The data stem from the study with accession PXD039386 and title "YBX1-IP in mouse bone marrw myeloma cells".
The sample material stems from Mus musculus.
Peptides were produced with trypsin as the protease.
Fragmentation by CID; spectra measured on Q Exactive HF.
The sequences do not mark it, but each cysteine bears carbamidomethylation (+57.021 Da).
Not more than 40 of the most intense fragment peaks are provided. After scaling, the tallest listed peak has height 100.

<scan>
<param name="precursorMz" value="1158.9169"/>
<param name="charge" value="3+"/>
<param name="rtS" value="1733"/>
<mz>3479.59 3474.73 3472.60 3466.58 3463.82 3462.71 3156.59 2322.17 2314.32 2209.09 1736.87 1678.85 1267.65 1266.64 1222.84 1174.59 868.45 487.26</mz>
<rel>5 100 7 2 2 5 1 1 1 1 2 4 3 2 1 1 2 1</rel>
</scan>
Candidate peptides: {"EPSLHPPPSPGTPSATSVGPPAFPAPSPASATPSQR": 0.60, "another sequence or form": 0.40}
Precursor neutral mass: 3473.729 Da
Fragment assignments: 487.26 is y4, 868.45 is y18^2, 1266.64 is y13, 1267.65 is y13 13C, 1678.85 is y17, 2209.09 is b23, 3474.73 is precursor